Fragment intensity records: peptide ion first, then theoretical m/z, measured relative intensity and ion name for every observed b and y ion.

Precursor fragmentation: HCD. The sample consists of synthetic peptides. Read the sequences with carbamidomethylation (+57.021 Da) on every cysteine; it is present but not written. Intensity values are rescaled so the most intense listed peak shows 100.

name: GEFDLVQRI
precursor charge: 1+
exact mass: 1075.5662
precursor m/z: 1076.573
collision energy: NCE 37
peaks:
(187.071, 55) = b2
(288.203, 37) = y2
(334.140, 16) = b3
(449.167, 60) = b4
(515.330, 93) = y4
(562.251, 34) = b5
(628.414, 100) = y5
END

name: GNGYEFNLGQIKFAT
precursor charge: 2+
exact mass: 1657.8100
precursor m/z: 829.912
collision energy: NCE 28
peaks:
(120.066, 9) = y1
(172.072, 23) = b2
(191.103, 14) = y2
(229.093, 34) = b3
(338.171, 14) = y3
(392.156, 11) = b4
(466.266, 100) = y4
(521.199, 9) = b5
(579.350, 38) = y5
(668.267, 7) = b6
(707.409, 10) = y6
(715.869, 3) = y12++
(734.865, 7) = b13++
(744.380, 4) = y13++
(764.430, 63) = y7
(770.383, 12) = b14++
(782.310, 5) = b7
(877.514, 24) = y8
(895.394, 13) = b8
(952.416, 3) = b9
(991.557, 41) = y9
(1080.474, 11) = b10
(1138.625, 50) = y10
(1193.559, 18) = b11
(1267.668, 40) = y11
(1321.654, 4) = b12
(1430.731, 5) = y12
(1468.722, 4) = b13
(1487.753, 6) = y13
END

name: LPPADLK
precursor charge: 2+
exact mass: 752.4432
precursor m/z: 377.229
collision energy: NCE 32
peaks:
(147.113, 28) = y1
(211.144, 13) = b2
(260.197, 65) = y2
(272.160, 9) = y5++
(308.197, 1) = b3
(320.687, 25) = y6++
(375.224, 16) = y3
(446.261, 11) = y4
(494.261, 6) = b5
(543.314, 100) = y5
(640.366, 25) = y6
END

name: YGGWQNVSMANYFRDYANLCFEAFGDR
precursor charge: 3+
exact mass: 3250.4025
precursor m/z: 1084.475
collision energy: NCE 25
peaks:
(175.119, 10) = y1
(464.193, 11) = b4
(565.273, 7) = y5
(592.251, 14) = b5
(694.315, 5) = y6
(706.294, 5) = b6
(805.363, 20) = b7
(841.384, 8) = y7
(867.389, 8) = y14++
(940.923, 8) = y15++
(1001.415, 11) = y8
(1022.455, 13) = y16++
(1079.476, 39) = y17++
(1114.995, 22) = y18++
(1180.515, 19) = y19++
(1224.031, 100) = y20++
(1273.565, 25) = y21++
(1299.579, 10) = y11
(1330.586, 56) = y22++
(1394.616, 27) = y23++
END

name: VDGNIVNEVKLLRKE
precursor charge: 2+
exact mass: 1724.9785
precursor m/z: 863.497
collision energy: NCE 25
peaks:
(148.060, 7) = y1
(276.155, 6) = y2
(386.167, 9) = b4
(432.257, 13) = y3
(499.251, 13) = b5
(545.341, 12) = y4
(598.320, 7) = b6
(614.375, 6) = y10++
(658.425, 12) = y5
(670.917, 9) = y11++
(725.922, 10) = b13++
(727.938, 5) = y12++
(756.449, 100) = y13++
(786.520, 15) = y6
(789.970, 40) = b14++
(813.962, 14) = y14++
(885.588, 15) = y7
(1014.631, 6) = y8
(1128.674, 26) = y9
(1181.652, 4) = b11
(1227.742, 29) = y10
(1294.737, 7) = b12
(1340.826, 6) = y11
END

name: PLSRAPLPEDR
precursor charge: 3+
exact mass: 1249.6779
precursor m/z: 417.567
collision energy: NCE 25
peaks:
(175.119, 11) = y1
(211.144, 7) = b2
(227.642, 1) = b4++
(258.624, 30) = y4++
(263.161, 12) = b5++
(290.146, 12) = y2
(311.687, 26) = b6++
(363.693, 1) = y6++
(368.229, 27) = b7++
(416.756, 2) = b8++
(419.188, 7) = y3
(454.277, 1) = b4
(477.262, 1) = y8++
(481.277, 2) = b9++
(516.241, 81) = y4
(520.778, 93) = y9++
(525.314, 17) = b5
(538.790, 2) = b10++
(577.320, 100) = y10++
(622.367, 1) = b6
(629.325, 3) = y5
(726.378, 3) = y6
(735.451, 16) = b7
(797.415, 2) = y7
END

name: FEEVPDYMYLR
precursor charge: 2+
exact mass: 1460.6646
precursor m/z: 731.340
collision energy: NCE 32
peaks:
(175.119, 4) = y1
(277.118, 60) = b2
(406.161, 44) = b3
(479.229, 10) = y7++
(505.229, 3) = b4
(582.307, 3) = y4
(745.370, 27) = y5
(860.397, 5) = y6
(957.450, 100) = y7
(1056.518, 10) = y8
(1185.561, 16) = y9
END

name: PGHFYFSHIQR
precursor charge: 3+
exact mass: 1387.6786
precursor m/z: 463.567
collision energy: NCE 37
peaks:
(155.081, 13) = b2
(175.119, 100) = y1
(277.164, 43) = y4++
(292.140, 33) = b3
(303.178, 46) = y2
(320.680, 17) = y5++
(394.214, 14) = y6++
(416.262, 98) = y3
(439.209, 17) = b4
(475.746, 11) = y7++
(549.280, 5) = y8++
(553.320, 50) = y4
(602.272, 14) = b5
(640.353, 73) = y5
(787.421, 63) = y6
(950.484, 52) = y7
(1097.553, 27) = y8
END

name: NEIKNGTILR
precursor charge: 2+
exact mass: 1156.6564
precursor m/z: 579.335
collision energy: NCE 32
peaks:
(175.119, 15) = y1
(244.093, 77) = b2
(288.203, 4) = y2
(357.177, 23) = b3
(401.251, 19) = y7++
(457.793, 22) = y8++
(502.335, 4) = y4
(522.314, 5) = y9++
(559.356, 29) = y5
(599.315, 3) = b5
(673.399, 100) = y6
(801.494, 86) = y7
(914.578, 34) = y8
(1043.621, 1) = y9
END

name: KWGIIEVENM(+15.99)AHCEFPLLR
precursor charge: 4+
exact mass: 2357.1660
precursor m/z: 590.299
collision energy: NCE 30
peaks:
(175.119, 23) = y1
(249.674, 15) = y4++
(288.203, 11) = y2
(364.211, 6) = b6++
(485.287, 67) = b4
(498.340, 57) = y4
(536.274, 20) = y8++
(571.792, 18) = y9++
(598.371, 60) = b5
(645.310, 16) = y10++
(653.303, 9) = b16+++
(702.332, 100) = y11++
(727.414, 81) = b6
(766.853, 88) = y12++
(774.451, 10) = y6
(816.387, 64) = y13++
(826.482, 15) = b7
(880.908, 29) = y14++
(934.482, 22) = y7
(1071.540, 9) = y8
END

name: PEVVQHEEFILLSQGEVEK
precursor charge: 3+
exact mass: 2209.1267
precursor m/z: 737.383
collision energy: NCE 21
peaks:
(147.113, 10) = y1
(227.103, 6) = b2
(276.155, 8) = y2
(375.224, 6) = y3
(445.235, 9) = y8++
(474.725, 14) = b8++
(501.777, 5) = y9++
(548.259, 48) = b9++
(558.319, 6) = y10++
(561.288, 23) = y5
(604.801, 68) = b10++
(661.343, 100) = b11++
(689.346, 20) = y6
(717.885, 42) = b12++
(761.401, 12) = b13++
(776.378, 95) = y7
(819.400, 10) = b7
(825.430, 13) = b14++
(889.463, 62) = y8
(967.997, 9) = b17++
(992.523, 15) = y17++
(1002.547, 25) = y9
(1032.518, 11) = b18++
(1095.510, 12) = b9
(1115.631, 7) = y10
(1208.595, 14) = b10
(1262.699, 7) = y11
(1321.679, 9) = b11
END

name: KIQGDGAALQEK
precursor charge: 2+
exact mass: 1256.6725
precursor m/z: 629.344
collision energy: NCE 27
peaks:
(147.113, 20) = y1
(242.186, 28) = b2
(276.155, 28) = y2
(370.245, 24) = b3
(371.198, 3) = b8++
(404.214, 20) = y3
(427.266, 7) = b4
(427.740, 6) = b9++
(491.769, 3) = b10++
(508.754, 20) = y10++
(517.298, 15) = y4
(542.293, 75) = b5
(556.291, 6) = b11++
(565.296, 20) = y11++
(588.335, 15) = y5
(659.372, 7) = y6
(670.352, 9) = b7
(716.394, 100) = y7
(741.389, 27) = b8
(831.421, 24) = y8
(854.473, 30) = b9
(888.442, 84) = y9
(982.532, 27) = b10
(1016.501, 79) = y10
(1111.574, 27) = b11
(1129.585, 51) = y11
END